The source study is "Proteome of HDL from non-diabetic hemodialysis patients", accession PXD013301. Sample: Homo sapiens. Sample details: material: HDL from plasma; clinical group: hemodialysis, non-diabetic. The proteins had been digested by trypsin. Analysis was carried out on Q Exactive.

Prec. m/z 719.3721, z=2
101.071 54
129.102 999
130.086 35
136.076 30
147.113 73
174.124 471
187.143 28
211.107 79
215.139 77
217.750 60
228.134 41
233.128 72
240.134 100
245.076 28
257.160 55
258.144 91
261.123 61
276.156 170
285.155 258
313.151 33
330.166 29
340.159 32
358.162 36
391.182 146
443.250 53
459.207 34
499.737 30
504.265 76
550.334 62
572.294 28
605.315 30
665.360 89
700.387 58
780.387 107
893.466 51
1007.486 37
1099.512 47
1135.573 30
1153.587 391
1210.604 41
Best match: unidentified
Precursor neutral mass: 1436.730 Da